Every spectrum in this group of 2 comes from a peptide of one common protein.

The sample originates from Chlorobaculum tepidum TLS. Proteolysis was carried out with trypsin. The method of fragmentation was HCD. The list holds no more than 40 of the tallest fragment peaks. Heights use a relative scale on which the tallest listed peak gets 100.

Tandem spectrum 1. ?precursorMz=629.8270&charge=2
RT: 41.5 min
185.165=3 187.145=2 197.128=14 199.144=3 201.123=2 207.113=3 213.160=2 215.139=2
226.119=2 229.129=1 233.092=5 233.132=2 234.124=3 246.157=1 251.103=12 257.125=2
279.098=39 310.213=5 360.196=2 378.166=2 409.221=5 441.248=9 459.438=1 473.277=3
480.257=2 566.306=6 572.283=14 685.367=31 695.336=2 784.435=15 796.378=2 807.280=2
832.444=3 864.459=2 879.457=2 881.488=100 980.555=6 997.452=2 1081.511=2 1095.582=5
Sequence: YDVPVIYYAR, 99%
Peak annotations: 185.165 (VI-CO internal), 197.128 (VP internal), 213.160 (VI internal), 229.129 (y2-NH3), 246.157 (y2), 251.103 (a2), 279.098 (b2), 310.213 (PVI internal), 378.166 (b3), 409.221 (y3), 441.248 (y7(2+)), 473.277 (PVIY internal), 572.283 (y4), 685.367 (y5), 784.435 (y6), 864.459 (y7-NH3), 881.488 (y7), 980.555 (y8), 1095.582 (y9)

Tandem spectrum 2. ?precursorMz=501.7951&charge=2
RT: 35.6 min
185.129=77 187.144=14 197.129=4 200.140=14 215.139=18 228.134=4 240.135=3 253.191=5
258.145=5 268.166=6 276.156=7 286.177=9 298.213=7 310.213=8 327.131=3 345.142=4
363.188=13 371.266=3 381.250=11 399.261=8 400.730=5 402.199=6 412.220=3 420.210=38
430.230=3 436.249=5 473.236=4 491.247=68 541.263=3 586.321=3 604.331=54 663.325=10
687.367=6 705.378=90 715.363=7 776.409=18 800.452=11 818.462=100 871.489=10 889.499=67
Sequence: IALTIAGSEK, 99%
Peak annotations: 185.129 (b2), 187.144 (LT-CO internal), 197.129 (LT-H2O internal), 215.139 (LT internal), 258.145 (y2-H2O), 268.166 (ALT-H2O internal), 276.156 (y2), 286.177 (ALT internal), 298.213 (b3), 345.142 (AGSE internal), 363.188 (y3), 371.266 (a4), 381.250 (b4-H2O), 399.261 (b4), 400.730 (y8-H2O(2+)), 402.199 (y4-H2O), 420.210 (y4), 436.249 (y9-H2O(2+)), 473.236 (y5-H2O), 491.247 (y5), 586.321 (y6-H2O), 604.331 (y6), 687.367 (y7-H2O), 705.378 (y7), 800.452 (y8-H2O), 818.462 (y8), 871.489 (y9-H2O), 889.499 (y9)

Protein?
Isoleucine--tRNA ligase (ileS, Q8KFL5).

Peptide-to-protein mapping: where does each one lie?
YDVPVIYYAR (405-414), IALTIAGSEK (1023-1032).

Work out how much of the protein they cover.
The sequence coverage is 20 of 1084 residues, equal to 2%.